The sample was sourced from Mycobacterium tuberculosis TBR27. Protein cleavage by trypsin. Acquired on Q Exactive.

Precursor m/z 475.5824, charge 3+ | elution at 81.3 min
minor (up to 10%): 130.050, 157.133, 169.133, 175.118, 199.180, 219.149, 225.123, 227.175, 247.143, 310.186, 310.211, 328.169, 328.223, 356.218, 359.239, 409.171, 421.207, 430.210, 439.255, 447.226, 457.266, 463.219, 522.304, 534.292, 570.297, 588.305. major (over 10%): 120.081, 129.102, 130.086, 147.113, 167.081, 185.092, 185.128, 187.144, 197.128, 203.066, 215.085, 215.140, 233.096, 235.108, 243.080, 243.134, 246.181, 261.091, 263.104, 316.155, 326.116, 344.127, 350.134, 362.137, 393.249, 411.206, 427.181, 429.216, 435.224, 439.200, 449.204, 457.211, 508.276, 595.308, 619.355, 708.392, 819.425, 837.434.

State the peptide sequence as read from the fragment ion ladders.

The precursor appears at m/z 475.5824 with charge 3+; its neutral mass is 1423.725 Da.

Reading from the C-terminal end, the y series starts at water plus a proton (19.018):
y1 147.113: +128.095 = K
y2 246.181: +99.068 = V
y3 393.249: +147.068 = F
y4 508.276: +115.027 = D
y5 595.308: +87.032 = S
y6 708.392: +113.084 = L/I
y7 837.434: +129.042 = E
MH+ exceeds the last y ion by 587.30, corresponding to an unresolved gap

b series, N-terminal end first, starting from the mass of a proton (1.007):
b2 261.091: +260.084 = possibly E + M (order not shown)
b3 362.137: +101.046 = T
b5 588.305: +226.168 = possibly L/I + L/I

Result: [gap 260.084]T[gap 226.168]ELSDFVK, incomplete where a mass is shown. Leu and Ile weigh the same, so both are written L.

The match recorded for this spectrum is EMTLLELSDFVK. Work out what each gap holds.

EM weighs 260.083, for the gap of 260.084.
LL weighs 226.168, for the gap of 226.168.
Its calculated mass is 1423.727 Da, and the precursor gives 1423.725.

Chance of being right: 99%
Labelled peaks: 595.308 = y(5), 344.127 = b(3)-18, 120.081 = immonium F, 350.134 = internal-SDF, 708.392 = y(6), 457.211 = b(4)-18, 393.249 = y(3), 246.181 = y(2), 147.113 = y(1), 215.140 = internal-TL, 508.276 = y(4), 187.144 = internal-TL-28, 197.128 = y(3)^2+, 362.137 = b(3), 243.134 = internal-LE, 819.425 = y(7)-18, 243.080 = b(2)-18, 837.434 = y(7), 130.086 = y(1)-17, 233.096 = a(2), 261.091 = b(2), 129.102 = y(1)-18, 316.155 = internal-LSD, 263.104 = internal-DF, 449.204 = internal-SDFV, 235.108 = internal-DF-28, 203.066 = internal-SD, 219.149 = internal-FV-28, 570.297 = b(5)-18, 310.211 = internal-TLL-18, 199.180 = internal-LL-28, 227.175 = internal-LL, 588.305 = b(5), 463.219 = internal-LSDF, 225.123 = internal-LE-18, 328.223 = internal-TLL, 457.266 = internal-TLLE, 356.218 = internal-LLE, 247.143 = internal-FV